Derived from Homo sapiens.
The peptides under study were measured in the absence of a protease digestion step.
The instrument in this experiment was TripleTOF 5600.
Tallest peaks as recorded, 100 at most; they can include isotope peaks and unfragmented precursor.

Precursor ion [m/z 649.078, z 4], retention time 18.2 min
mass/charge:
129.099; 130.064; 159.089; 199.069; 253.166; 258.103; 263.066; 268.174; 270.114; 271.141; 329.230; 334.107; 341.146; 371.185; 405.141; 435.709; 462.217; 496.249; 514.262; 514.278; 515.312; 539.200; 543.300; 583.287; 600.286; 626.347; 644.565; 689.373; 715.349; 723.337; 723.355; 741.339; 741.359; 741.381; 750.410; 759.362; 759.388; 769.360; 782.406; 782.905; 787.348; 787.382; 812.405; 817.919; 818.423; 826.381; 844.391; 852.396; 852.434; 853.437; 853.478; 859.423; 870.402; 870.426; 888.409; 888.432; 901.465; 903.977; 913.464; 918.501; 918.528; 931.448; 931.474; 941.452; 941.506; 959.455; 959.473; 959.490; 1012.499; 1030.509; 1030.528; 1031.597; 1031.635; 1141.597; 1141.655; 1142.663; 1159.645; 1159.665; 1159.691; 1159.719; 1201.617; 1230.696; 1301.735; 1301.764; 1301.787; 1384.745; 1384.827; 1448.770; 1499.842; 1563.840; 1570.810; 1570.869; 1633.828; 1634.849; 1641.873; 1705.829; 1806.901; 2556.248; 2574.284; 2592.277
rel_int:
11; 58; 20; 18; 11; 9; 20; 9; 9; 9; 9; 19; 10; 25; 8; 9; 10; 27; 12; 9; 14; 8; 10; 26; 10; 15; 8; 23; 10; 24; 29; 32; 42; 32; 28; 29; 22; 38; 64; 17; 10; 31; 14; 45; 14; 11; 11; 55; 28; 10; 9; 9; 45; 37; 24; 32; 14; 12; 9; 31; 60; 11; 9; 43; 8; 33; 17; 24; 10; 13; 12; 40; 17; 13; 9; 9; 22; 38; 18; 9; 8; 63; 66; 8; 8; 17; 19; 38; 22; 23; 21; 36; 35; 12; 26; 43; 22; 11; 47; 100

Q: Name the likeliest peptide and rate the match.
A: EDLRSWTAADM[Oxidation]AAQITKRKWEA
Confidence in the match: 99%
Also possible: n/a

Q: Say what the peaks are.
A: [(159.09, "imm. W"), (263.07, "DM[Oxidation] internal"), (271.14, "AAQ internal"), (334.11, "ADM[Oxidation] internal"), (405.14, "AADM[Oxidation] internal"), (435.71, "b7-H2O²⁺"), (496.25, "b4-H2O"), (514.26, "b4"), (543.30, "LRSW internal"), (583.29, "b5-H2O"), (644.57, "parent-H2O⁴⁺"), (689.37, "y5"), (750.41, "y13-CH4SO²⁺"), (759.39, "a6"), (769.36, "b6-H2O"), (782.41, "y13²⁺"), (782.91, "y13²⁺ 13C"), (787.38, "b6"), (817.92, "y14²⁺"), (818.42, "y14²⁺ 13C"), (870.40, "b7-H2O"), (888.43, "b7"), (901.47, "y7-NH3"), (903.98, "y16²⁺"), (918.53, "y7"), (931.47, "a8"), (941.45, "b8-H2O"), (959.46, "b8"), (1012.50, "b9-H2O"), (1030.51, "b9"), (1031.60, "y8"), (1141.66, "y9-H2O"), (1142.66, "y9-H2O 13C"), (1159.67, "y9"), (1230.70, "y10"), (1301.74, "y11"), (1448.77, "y12"), (1563.84, "y13"), (1641.87, "y15-CH4SO"), (1705.83, "y15"), (1806.90, "y16")]